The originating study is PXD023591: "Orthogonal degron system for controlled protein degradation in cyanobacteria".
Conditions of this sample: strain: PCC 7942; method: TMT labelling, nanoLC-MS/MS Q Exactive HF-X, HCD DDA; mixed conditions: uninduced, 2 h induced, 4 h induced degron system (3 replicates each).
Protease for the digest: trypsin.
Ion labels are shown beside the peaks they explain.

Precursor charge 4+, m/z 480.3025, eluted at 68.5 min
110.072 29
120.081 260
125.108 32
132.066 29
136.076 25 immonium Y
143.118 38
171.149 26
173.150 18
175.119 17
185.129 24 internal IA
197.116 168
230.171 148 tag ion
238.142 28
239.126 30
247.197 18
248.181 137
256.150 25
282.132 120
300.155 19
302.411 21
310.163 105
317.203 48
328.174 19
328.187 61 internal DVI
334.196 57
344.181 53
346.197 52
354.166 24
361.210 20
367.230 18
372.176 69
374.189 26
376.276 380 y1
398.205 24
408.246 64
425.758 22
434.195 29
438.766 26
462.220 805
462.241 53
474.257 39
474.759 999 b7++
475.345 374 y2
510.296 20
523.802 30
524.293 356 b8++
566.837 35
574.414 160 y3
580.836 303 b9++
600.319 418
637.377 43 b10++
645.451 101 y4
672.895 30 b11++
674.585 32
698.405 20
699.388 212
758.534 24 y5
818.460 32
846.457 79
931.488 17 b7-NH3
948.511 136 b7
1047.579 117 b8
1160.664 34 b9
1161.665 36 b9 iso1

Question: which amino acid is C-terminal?
Lysine, K.

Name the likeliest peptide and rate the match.
(tmt)-RYAGVGDVIIAVVK(tmt) (99%)

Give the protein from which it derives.
Large ribosomal subunit protein uL14 (rplN, Q31L17), residues 30 to 43.